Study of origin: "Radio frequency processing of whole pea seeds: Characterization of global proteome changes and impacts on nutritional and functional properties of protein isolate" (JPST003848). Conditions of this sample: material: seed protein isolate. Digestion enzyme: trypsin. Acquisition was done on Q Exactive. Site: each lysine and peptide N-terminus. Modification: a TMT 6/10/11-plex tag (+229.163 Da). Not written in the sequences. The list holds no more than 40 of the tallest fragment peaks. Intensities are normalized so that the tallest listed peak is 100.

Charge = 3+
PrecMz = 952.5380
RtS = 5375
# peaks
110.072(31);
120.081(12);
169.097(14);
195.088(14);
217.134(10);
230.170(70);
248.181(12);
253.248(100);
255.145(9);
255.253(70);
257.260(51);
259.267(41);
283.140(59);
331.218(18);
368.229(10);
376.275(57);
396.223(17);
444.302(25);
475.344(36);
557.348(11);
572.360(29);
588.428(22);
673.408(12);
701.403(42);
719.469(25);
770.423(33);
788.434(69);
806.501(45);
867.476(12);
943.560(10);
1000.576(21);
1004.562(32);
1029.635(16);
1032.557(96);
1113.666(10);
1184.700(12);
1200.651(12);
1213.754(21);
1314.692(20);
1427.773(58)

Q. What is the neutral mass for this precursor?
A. 2854.592 Da, found by subtracting 1.00728 from the m/z and multiplying the difference by 3.

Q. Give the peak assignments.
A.
  376.275 y1+ +K
  475.344 y2+ +V
  588.428 y3+ +L
  719.469 y4+ +M
  806.501 y5+ +S
  943.560 y6+ +H
  1000.576 y7+ +G
  1113.666 y8+ +L
  1184.700 y9+ +A
  331.218 b1+ +T
  444.302 b2+ +I
  572.360 b3+ +Q
  701.403 b4+ +E
  788.434 b5+ +S
  1032.557 b7+ +PF
  1200.651 b9+ +PA
  1314.692 b10+ +N
  1427.773 b11+ +L
  770.423 b5-H2O+
  867.476 b6-H2O+
  673.408 a4+
  1004.562 a7+
  169.097 int(PA)
  195.088 int(GH)
  283.140 int(PAN)
  396.223 int(PANL)
  110.072 H immonium
  120.081 F immonium
  230.170 cleaved tag

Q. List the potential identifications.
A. {"TIQESPFPANLMLALGHSMLVK": "99%"}

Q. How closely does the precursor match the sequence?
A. The m/z calculates to 952.5358, so the error is +2.3 ppm.

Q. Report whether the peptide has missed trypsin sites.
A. Zero.

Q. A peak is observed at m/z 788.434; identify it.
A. m/z 788.434 is labelled b5+, which refers to the first 5 residues (TIQES), charge 1+.